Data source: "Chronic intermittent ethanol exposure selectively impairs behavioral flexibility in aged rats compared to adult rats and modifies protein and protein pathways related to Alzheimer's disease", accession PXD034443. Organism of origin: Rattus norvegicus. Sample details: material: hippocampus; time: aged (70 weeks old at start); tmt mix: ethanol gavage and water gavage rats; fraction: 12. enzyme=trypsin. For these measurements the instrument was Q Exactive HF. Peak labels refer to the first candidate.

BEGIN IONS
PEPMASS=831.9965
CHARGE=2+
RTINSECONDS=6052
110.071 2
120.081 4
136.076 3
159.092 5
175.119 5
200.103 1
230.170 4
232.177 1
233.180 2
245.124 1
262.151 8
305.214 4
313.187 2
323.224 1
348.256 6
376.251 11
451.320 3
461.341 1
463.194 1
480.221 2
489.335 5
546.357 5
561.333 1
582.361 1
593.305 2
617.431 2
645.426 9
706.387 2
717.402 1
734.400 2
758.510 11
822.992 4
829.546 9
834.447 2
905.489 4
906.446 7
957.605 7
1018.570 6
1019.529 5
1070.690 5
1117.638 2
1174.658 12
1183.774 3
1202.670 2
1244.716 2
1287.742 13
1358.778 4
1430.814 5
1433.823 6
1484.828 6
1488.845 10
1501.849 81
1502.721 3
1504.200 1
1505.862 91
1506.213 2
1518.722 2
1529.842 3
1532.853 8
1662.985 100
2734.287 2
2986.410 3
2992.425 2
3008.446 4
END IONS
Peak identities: 175.12 -> y(1) +R, 262.15 -> y(2) +S, 480.22 -> y(3) +W(+31.99), 593.31 -> y(4) +I, 706.39 -> y(5) +L, 834.45 -> y(6) +Q, 905.49 -> y(7) +A, 1018.57 -> y(8) +L, 1117.64 -> y(9) +V, 1174.66 -> y(10) +G, 1287.74 -> y(11) +L, 376.25 -> b(1) +(+304.21)-A, 489.34 -> b(2) +L, 546.36 -> b(3) +G, 645.43 -> b(4) +V, 758.51 -> b(5) +L, 829.55 -> b(6) +A, 957.61 -> b(7) +Q, 1070.69 -> b(8) +L, 1183.77 -> b(9) +I, 245.12 -> y(2)-NH3, 463.19 -> y(3)-NH3, 348.26 -> a(1), 461.34 -> a(2), 617.43 -> a(4), 822.99 -> p-H2O^2+, 1662.99 -> p, 313.19 -> LAQ internal, 159.09 -> immonium W, 305.21 -> cleaved tag
Putative IDs:
1) (+304.21)-ALGVLAQLIW(+31.99)SR - probable
Modified residues: a TMTpro tag on the N-terminus and dioxidation on W10; Chemical formula: C70[13C]7H128N18[15N]2O20; Matched intensity: 48%; Bond coverage: 11 of 11; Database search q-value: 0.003; Precursor neutral mass: 1661.978 Da; Stretches of unproven order: none